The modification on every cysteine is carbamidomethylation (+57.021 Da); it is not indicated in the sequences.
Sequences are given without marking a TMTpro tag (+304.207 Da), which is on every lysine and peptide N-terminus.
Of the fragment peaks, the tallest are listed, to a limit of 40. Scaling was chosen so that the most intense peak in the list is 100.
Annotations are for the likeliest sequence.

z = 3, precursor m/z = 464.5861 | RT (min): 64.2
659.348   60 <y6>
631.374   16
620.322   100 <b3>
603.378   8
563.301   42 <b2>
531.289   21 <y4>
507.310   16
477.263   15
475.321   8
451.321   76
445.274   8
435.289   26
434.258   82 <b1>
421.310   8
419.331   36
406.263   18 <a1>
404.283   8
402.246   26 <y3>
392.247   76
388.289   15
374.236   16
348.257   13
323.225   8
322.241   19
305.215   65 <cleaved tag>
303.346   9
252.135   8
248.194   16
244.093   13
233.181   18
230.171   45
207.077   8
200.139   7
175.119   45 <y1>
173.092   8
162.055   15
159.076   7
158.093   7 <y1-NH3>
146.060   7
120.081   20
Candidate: EEGLGAENLR
Confidence in the match: 0.99
Modified residues: only the fixed ones | Formula: C52[13C]7H99N15[15N]2O21 | Precursor error: -0.9 ppm | Bond coverage: 7 of 9 | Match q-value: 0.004 | Protein: Acetyl-CoA carboxylase 1 (Acaca, P11497) | Order not fixed by the main ion series: G5-A6, N8-L9

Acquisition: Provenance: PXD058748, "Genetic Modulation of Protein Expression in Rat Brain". The sample originates from Rattus norvegicus. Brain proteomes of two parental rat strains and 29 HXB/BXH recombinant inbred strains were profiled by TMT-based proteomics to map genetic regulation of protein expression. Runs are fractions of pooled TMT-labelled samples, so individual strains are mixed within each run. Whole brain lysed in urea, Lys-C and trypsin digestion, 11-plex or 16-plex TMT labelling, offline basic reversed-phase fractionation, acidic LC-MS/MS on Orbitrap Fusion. Recorded for this sample: material: whole brain. Proteins were digested with trypsin. Instrument: Orbitrap Fusion, HCD.